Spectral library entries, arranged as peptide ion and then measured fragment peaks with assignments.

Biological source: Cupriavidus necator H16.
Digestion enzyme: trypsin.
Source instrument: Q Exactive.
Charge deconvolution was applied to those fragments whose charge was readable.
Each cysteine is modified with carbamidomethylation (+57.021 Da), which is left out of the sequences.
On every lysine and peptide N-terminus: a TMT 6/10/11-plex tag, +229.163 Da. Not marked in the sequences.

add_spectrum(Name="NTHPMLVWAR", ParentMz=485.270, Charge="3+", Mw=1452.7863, productMz=[101.072, 102.056, 104.054, 110.072, 111.056, 112.088, 115.088, 116.071, 120.082, 132.082, 136.077, 141.103, 143.119, 153.103, 155.082, 156.078, 158.093, 159.093, 165.078, 167.094, 168.078, 169.135, 173.130, 173.151, 175.120, 183.089, 185.166, 186.154, 193.098, 195.078, 197.129, 201.107, 201.124, 212.104, 217.138, 229.102, 229.131, 230.172, 240.099, 244.130, 245.133, 246.157, 247.198, 249.161, 255.654, 258.126, 271.177, 286.156, 288.205, 316.220, 318.147, 322.189, 329.240, 342.187, 343.256, 344.216, 376.277, 386.264, 398.185, 401.237, 415.212, 417.268, 427.252, 432.238, 433.299, 442.324, 446.268, 447.314, 462.257, 473.332, 510.301, 523.348, 531.306, 538.264, 538.301, 554.328, 582.322, 609.360, 644.390, 651.347, 651.390, 679.377, 681.502, 685.423, 689.391, 775.381, 775.430, 782.422, 786.473, 810.417, 814.459, 815.453, 871.469, 872.479, 889.518, 939.643, 969.651, 1234.748, 1389.868, 1453.796], RelativeIntensity=[0.06, 0.13, 0.13, 1.00, 0.08, 0.10, 0.06, 0.08, 0.47, 0.05, 0.38, 0.04, 0.16, 0.36, 0.23, 0.20, 0.16, 0.25, 0.05, 0.10, 0.13, 0.05, 0.03, 0.11, 0.71, 0.06, 0.04, 0.06, 0.05, 0.04, 0.04, 0.35, 0.04, 0.04, 0.05, 0.27, 0.08, 0.70, 0.04, 0.04, 0.04, 0.06, 0.04, 0.04, 0.05, 0.05, 0.07, 0.04, 0.07, 0.06, 0.08, 0.06, 0.07, 0.14, 0.06, 0.31, 0.45, 0.04, 0.05, 0.11, 0.11, 0.24, 0.12, 0.17, 0.05, 0.07, 0.05, 0.12, 0.07, 0.06, 0.05, 0.06, 0.24, 0.06, 0.19, 0.69, 0.63, 0.10, 0.53, 0.04, 0.10, 0.08, 0.05, 0.05, 0.04, 0.06, 0.42, 0.11, 0.04, 0.13, 0.05, 0.06, 0.15, 0.46, 0.44, 0.06, 0.13, 0.18, 0.42, 0.05], ion=["", "", "imm. M", "imm. H", "", "imm. R-NH3", "", "", "", "", "", "", "", "", "", "", "y(1)-NH3", "imm. W", "", "", "", "", "", "", "y(1)", "", "", "", "", "", "", "internal-PM-CO", "", "", "internal-ML-CO", "internal-PM", "y(2)-NH3", "cleaved tag", "", "", "internal-ML", "y(2)", "", "", "", "internal-WA", "", "internal-VW", "", "a(1)", "", "", "", "internal-PML", "", "b(1)", "", "", "", "", "y(3)-NH3", "a(2)", "b(2)-H2O", "y(3)", "", "", "", "", "b(6)++", "", "", "", "y(4)", "", "", "a(3)", "b(3)", "", "y(5)", "", "", "b(4)", "", "", "", "", "y(6)", "a(5)", "", "b(5)", "", "", "", "y(7)", "", "", "", "", "", "prec"])
Conf.: 99%

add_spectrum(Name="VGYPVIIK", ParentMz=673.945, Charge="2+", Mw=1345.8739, productMz=[101.072, 110.072, 112.088, 115.087, 120.082, 136.076, 156.124, 158.093, 159.093, 169.134, 173.151, 175.120, 175.157, 186.154, 188.161, 197.129, 221.161, 229.168, 230.171, 251.154, 301.245, 303.179, 310.214, 318.146, 329.240, 334.243, 358.266, 376.277, 386.262, 417.215, 423.298, 430.287, 447.329, 489.361, 521.330, 530.300, 543.371, 549.325, 567.291, 585.284, 602.445, 643.447, 646.378, 670.350, 671.308, 701.514, 713.853, 717.451, 737.395, 745.446, 798.566, 830.535, 852.420, 858.530, 863.535, 931.560, 961.630, 971.615, 1018.651, 1117.718, 1191.764, 1283.584, 1346.884], RelativeIntensity=[0.01, 0.02, 0.01, 0.01, 0.05, 0.08, 0.01, 0.02, 0.02, 0.05, 0.06, 0.05, 0.01, 0.04, 0.01, 0.08, 0.01, 0.01, 0.55, 0.01, 0.17, 0.03, 0.06, 0.02, 0.18, 0.02, 0.01, 0.28, 0.25, 0.02, 0.01, 0.01, 0.01, 0.21, 0.25, 0.02, 0.01, 0.31, 0.01, 0.01, 0.15, 0.05, 0.03, 0.01, 0.03, 0.03, 0.01, 0.05, 0.02, 0.12, 0.36, 0.03, 0.01, 0.10, 0.01, 0.01, 0.03, 0.05, 0.11, 0.04, 0.33, 0.02, 1.00], ion=["", "", "", "", "", "imm. Y", "", "", "", "internal-PV-CO", "", "", "", "", "", "internal-PV", "", "", "cleaved tag", "", "a(1)", "", "internal-PVI", "internal-GYP", "b(1)", "", "a(2)", "y(1)", "b(2)", "internal-GYPV", "internal-PVII", "", "", "y(2)", "a(3)", "", "", "b(3)", "", "", "y(3)", "", "b(4)", "", "", "y(4)", "", "a(5)", "", "b(5)", "y(5)", "a(6)", "", "b(6)", "", "", "y(6)", "b(7)", "y(7)", "", "", "", "prec"])
Conf.: 99%

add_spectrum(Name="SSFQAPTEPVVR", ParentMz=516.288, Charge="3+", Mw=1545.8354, productMz=[101.072, 102.056, 110.072, 112.088, 115.088, 116.072, 120.082, 136.077, 141.103, 143.119, 155.127, 158.093, 167.094, 169.135, 171.114, 173.151, 175.120, 181.098, 183.150, 186.154, 193.125, 197.130, 199.109, 220.646, 227.104, 230.172, 235.660, 257.162, 287.197, 303.192, 310.142, 315.261, 317.205, 328.152, 331.220, 343.256, 358.163, 358.231, 376.243, 376.278, 386.226, 395.234, 404.237, 433.300, 442.325, 447.315, 451.777, 453.284, 465.774, 468.279, 470.311, 487.311, 491.305, 505.320, 523.311, 533.294, 541.394, 546.384, 549.316, 551.305, 568.332, 590.373, 595.862, 599.353, 618.405, 621.371, 649.366, 651.368, 656.420, 674.430, 679.364, 689.441, 692.408, 700.401, 710.384, 720.403, 722.405, 731.488, 750.401, 754.424, 775.413, 779.446, 797.455, 802.525, 828.541, 859.554, 868.491, 874.562, 875.566, 876.574, 877.572, 997.547, 1013.674, 1029.606, 1031.691, 1116.622, 1144.615, 1390.727, 1529.829, 1545.854], RelativeIntensity=[0.06, 0.01, 0.03, 0.03, 0.01, 0.02, 0.17, 0.01, 0.01, 0.02, 0.01, 0.02, 0.03, 0.02, 0.03, 0.04, 0.12, 0.03, 0.01, 0.03, 0.02, 0.03, 0.03, 0.01, 0.01, 0.30, 0.01, 0.02, 0.01, 0.01, 0.02, 0.06, 0.02, 0.01, 0.01, 0.10, 0.01, 0.03, 0.02, 0.16, 0.03, 0.02, 0.13, 0.02, 0.05, 0.02, 0.03, 0.03, 0.03, 0.02, 0.15, 0.02, 0.03, 0.03, 0.07, 0.01, 0.02, 0.01, 0.02, 0.14, 0.07, 0.04, 0.01, 0.03, 0.04, 0.06, 0.17, 0.04, 0.06, 0.02, 0.14, 0.07, 0.07, 0.06, 0.01, 0.07, 0.01, 0.01, 0.03, 0.02, 0.05, 0.02, 0.15, 0.03, 0.03, 0.05, 0.02, 0.02, 0.02, 0.10, 0.15, 0.03, 0.09, 0.02, 1.00, 0.01, 0.01, 0.04, 0.01, 0.09], ion=["imm. Q", "imm. E", "", "imm. R-NH3", "", "", "imm. F", "", "", "", "", "y(1)-NH3", "", "", "", "", "y(1)", "", "", "", "", "", "", "", "", "cleaved tag", "y(4)++", "y(2)-NH3", "", "", "internal-PTE-H2O", "", "b(1)", "internal-PTE", "", "", "", "", "a(2)", "", "b(2)-H2O", "", "b(2)", "", "", "", "", "y(4)-NH3", "", "", "y(4)", "", "", "", "a(3)", "b(3)-H2O", "", "", "", "b(3)", "", "", "", "y(5)", "", "", "", "a(4)", "", "", "b(4)", "", "", "y(6)", "", "", "a(5)", "", "b(5)", "", "", "y(7)-H2O", "y(7)", "", "", "", "y(8)", "", "", "", "", "", "", "", "", "", "", "", "", ""])
Conf.: 99%

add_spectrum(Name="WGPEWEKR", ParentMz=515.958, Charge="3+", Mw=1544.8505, productMz=[101.072, 102.056, 110.072, 112.088, 113.072, 115.088, 116.072, 120.082, 132.082, 136.077, 141.103, 143.119, 148.077, 155.082, 155.127, 158.093, 159.093, 167.094, 168.078, 169.135, 173.151, 175.120, 177.103, 186.125, 186.154, 193.098, 201.124, 205.120, 230.172, 256.204, 284.198, 288.205, 301.209, 302.173, 305.663, 313.246, 315.261, 329.240, 330.272, 343.256, 361.212, 376.278, 378.261, 386.262, 388.257, 414.271, 414.293, 416.254, 436.785, 447.314, 457.300, 471.348, 473.273, 473.328, 475.347, 487.805, 489.274, 489.361, 532.380, 534.347, 572.310, 582.323, 590.319, 611.322, 635.375, 644.388, 645.465, 647.431, 656.359, 661.356, 671.373, 693.381, 699.368, 774.440, 803.496, 830.471, 847.503, 861.541, 872.498, 885.446, 901.484, 976.495, 1014.489, 1029.624, 1073.600, 1130.619, 1144.714, 1212.631, 1216.791, 1219.594, 1235.627, 1237.620, 1244.779, 1316.697, 1343.746, 1373.715, 1390.741, 1391.894, 1544.052, 1545.865], RelativeIntensity=[0.03, 0.05, 0.15, 0.07, 0.02, 0.04, 0.04, 0.16, 0.03, 0.10, 0.02, 0.20, 0.03, 0.02, 0.03, 0.06, 0.20, 0.06, 0.02, 0.03, 0.12, 0.31, 0.03, 0.02, 0.08, 0.11, 0.03, 0.03, 0.88, 0.07, 0.04, 0.10, 0.02, 0.08, 0.04, 0.03, 0.04, 0.02, 0.04, 0.04, 0.02, 0.30, 0.02, 0.08, 0.04, 0.06, 0.02, 0.05, 0.02, 0.03, 0.02, 0.02, 0.15, 0.06, 0.03, 0.02, 0.03, 0.04, 0.26, 0.04, 0.03, 0.06, 0.03, 0.05, 0.04, 0.04, 0.23, 0.03, 0.04, 0.05, 0.04, 0.02, 0.16, 0.04, 0.05, 0.03, 0.19, 0.03, 0.05, 0.04, 0.05, 0.03, 0.04, 0.08, 0.04, 0.18, 0.03, 0.03, 0.03, 0.03, 0.06, 0.09, 0.04, 0.08, 0.03, 0.09, 0.72, 0.03, 0.08, 1.00], ion=["", "imm. E", "", "imm. R-NH3", "", "", "", "", "", "", "", "", "", "", "", "y(1)-NH3", "imm. W", "", "", "", "", "y(1)", "", "", "", "", "", "", "cleaved tag", "", "", "", "", "", "", "", "", "", "", "", "", "", "", "", "a(1)", "", "", "b(1)", "", "", "", "", "b(2)", "", "", "", "", "", "y(2)", "", "", "", "", "", "", "y(3)-NH3", "", "", "", "", "a(4)", "", "b(4)", "", "", "y(4)-NH3", "y(4)", "", "", "b(5)", "", "", "b(6)", "", "y(6)", "y(7)", "", "", "", "", "", "", "", "", "", "", "", "", "", "prec"])
Conf.: 99%

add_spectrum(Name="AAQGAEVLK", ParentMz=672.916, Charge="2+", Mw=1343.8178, productMz=[101.072, 102.056, 110.072, 112.088, 113.072, 136.076, 141.103, 143.118, 155.127, 156.124, 157.134, 158.093, 159.113, 161.075, 167.093, 169.098, 171.113, 173.151, 175.120, 175.157, 183.089, 185.129, 186.088, 186.154, 188.161, 199.145, 200.104, 201.088, 229.168, 230.171, 257.125, 258.110, 270.110, 273.214, 300.206, 301.152, 301.209, 301.244, 315.261, 329.240, 343.254, 357.178, 372.246, 376.277, 386.298, 389.272, 414.293, 414.329, 433.301, 442.324, 444.295, 447.314, 457.299, 457.335, 472.310, 484.328, 485.330, 489.361, 500.304, 513.398, 527.330, 541.393, 556.404, 557.326, 559.403, 577.354, 584.398, 588.430, 594.856, 600.367, 602.407, 628.363, 655.439, 656.420, 712.411, 717.471, 729.410, 757.406, 772.473, 777.450, 788.509, 825.493, 828.477, 845.531, 856.474, 896.530, 952.531, 956.565, 969.557, 973.591, 984.530, 987.569, 1003.443, 1044.626, 1115.664, 1170.666, 1172.681, 1186.700, 1189.709, 1326.794], RelativeIntensity=[0.03, 0.03, 0.03, 0.03, 0.02, 0.01, 0.01, 0.01, 0.01, 0.03, 0.02, 0.03, 0.02, 0.01, 0.03, 0.02, 0.02, 0.10, 0.10, 0.03, 0.02, 0.02, 0.02, 0.07, 0.04, 0.01, 0.01, 0.01, 0.02, 1.00, 0.02, 0.01, 0.03, 0.22, 0.02, 0.02, 0.55, 0.03, 0.11, 0.04, 0.33, 0.02, 0.20, 0.32, 0.06, 0.02, 0.30, 0.04, 0.02, 0.24, 0.03, 0.03, 0.05, 0.04, 0.05, 0.01, 0.43, 0.18, 0.15, 0.01, 0.03, 0.10, 0.03, 0.08, 0.01, 0.01, 0.22, 0.12, 0.01, 0.03, 0.03, 0.09, 0.02, 0.12, 0.04, 0.07, 0.05, 0.26, 0.01, 0.01, 0.04, 0.02, 0.03, 0.17, 0.20, 0.01, 0.02, 0.03, 0.11, 0.06, 0.01, 0.02, 0.02, 0.12, 0.09, 0.11, 0.05, 0.23, 0.53, 0.19], ion=["imm. Q", "imm. E", "", "", "", "", "", "", "", "", "", "", "", "", "", "", "", "", "", "", "", "", "", "", "", "", "", "", "", "cleaved tag", "internal-AQG", "internal-GAE", "", "a(1)", "", "", "b(1)", "", "", "", "", "internal-GAEV", "b(2)", "y(1)", "", "", "", "", "", "", "", "", "", "", "a(3)", "", "", "y(2)", "b(3)", "", "", "", "", "b(4)", "", "", "", "y(3)", "", "a(5)", "", "b(5)", "", "", "", "y(4)", "a(6)", "b(6)", "", "", "y(5)", "", "a(7)", "y(6)", "b(7)", "", "b(8)-NH3", "y(7)-NH3", "b(8)", "y(7)", "", "", "", "y(8)", "", "", "", "", "", ""])
Conf.: 99%